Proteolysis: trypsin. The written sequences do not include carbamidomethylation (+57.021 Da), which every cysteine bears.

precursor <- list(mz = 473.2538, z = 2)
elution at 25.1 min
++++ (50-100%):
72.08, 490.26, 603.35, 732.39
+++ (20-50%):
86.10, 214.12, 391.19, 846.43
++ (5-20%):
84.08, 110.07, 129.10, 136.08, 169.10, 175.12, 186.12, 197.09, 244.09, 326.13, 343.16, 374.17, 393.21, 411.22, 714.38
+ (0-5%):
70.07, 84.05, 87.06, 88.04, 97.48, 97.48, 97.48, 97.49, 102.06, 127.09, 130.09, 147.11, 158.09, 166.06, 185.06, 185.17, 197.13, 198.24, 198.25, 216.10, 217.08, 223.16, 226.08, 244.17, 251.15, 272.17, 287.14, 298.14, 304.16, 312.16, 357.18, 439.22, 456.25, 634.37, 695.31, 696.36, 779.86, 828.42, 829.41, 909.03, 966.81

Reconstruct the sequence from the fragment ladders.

The neutral mass of the precursor (m/z 473.2538, 2+) is 944.493 Da.

y ions, from the C-terminus, starting at water plus a proton (19.018):
y1 175.12: +156.10 = R
y2 304.16: +129.04 = E
y3 391.19: +87.03 = S
y4 490.26: +99.07 = V
y5 603.35: +113.09 = L/I
y6 732.39: +129.04 = E
y7 846.43: +114.04 = N
What is left from the last y ion to MH+: 99.07 = V

b ladder from the N-terminus, baseline proton = 1.007:
b2 214.12: +213.11 = a mass that would fit G + R, or N + V
b3 343.16: +129.04 = E
b4 456.25: +113.09 = L/I

The matched peptide is VNEIVSER, calculated mass 944.493 Da. Telling L from I takes more than these masses.

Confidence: very strong
Interpreted peaks: immonium V (72.08) | immonium E-H2O (84.05) | immonium L/I (86.10) | immonium N (87.06) | immonium E (102.06) | y1-NH3 (158.09) | y1 (175.12) | a2 (186.12) | b2-NH3 (197.09) | b2 (214.12) | int(NE-CO) (216.10) | int(SE) (217.08) | int(NE-H2O) (226.08) | int(NE) (244.09) | y2-NH3 (287.14) | y2 (304.16) | b3-NH3 (326.13) | b3 (343.16) | int(NEI) (357.18) | y3-NH3 (374.17) | y3 (391.19) | b4-NH3 (439.22) | b4 (456.25) | y4 (490.26) | y5 (603.35) | y6-H2O (714.38) | y6 (732.39) | y7-H2O (828.42) | y7-NH3 (829.41) | y7 (846.43)